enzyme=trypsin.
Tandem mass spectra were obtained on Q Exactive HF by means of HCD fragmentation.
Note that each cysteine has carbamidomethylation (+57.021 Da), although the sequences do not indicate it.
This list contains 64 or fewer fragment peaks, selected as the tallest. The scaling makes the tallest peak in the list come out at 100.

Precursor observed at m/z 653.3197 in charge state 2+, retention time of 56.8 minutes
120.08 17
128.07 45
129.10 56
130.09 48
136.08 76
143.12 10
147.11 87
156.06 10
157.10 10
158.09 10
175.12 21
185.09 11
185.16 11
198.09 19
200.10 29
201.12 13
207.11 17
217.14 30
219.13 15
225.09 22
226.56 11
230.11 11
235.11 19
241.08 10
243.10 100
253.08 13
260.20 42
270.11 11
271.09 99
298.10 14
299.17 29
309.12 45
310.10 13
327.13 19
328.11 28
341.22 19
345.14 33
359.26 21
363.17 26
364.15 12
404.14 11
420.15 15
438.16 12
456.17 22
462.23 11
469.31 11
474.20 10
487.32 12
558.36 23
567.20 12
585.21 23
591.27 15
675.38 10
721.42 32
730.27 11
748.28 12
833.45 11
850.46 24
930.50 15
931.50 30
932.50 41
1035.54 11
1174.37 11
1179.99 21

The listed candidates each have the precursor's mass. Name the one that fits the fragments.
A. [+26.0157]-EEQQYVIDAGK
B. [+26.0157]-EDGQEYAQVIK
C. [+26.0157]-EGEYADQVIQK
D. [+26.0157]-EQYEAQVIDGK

Select B ([+26.0157]-EDGQEYAQVIK). Count of matched b and y ions: 2 for A, 14 for B, 3 for C and 2 for D.

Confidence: probable, 85%
Ions assigned: {"128.07": "a1", "129.10": "y1-H2O", "130.09": "y1-NH3", "136.08": "immonium Y", "147.11": "y1", "156.06": "b1", "200.10": "internal AQ", "207.11": "internal YA-CO", "235.11": "internal YA", "243.10": "a2", "253.08": "b2-H2O", "260.20": "y2", "271.09": "b2", "299.17": "internal AQV", "310.10": "b3-H2O", "328.11": "b3", "341.22": "internal QVI", "359.26": "y3", "363.17": "internal YAQ", "364.15": "internal EYA", "438.16": "b4-H2O", "456.17": "b4", "462.23": "internal YAQV", "469.31": "y4-H2O", "487.32": "y4", "558.36": "y5", "567.20": "b5-H2O", "585.21": "b5", "721.42": "y6", "730.27": "b6-H2O", "748.28": "b6", "850.46": "y7", "1035.54": "y9"}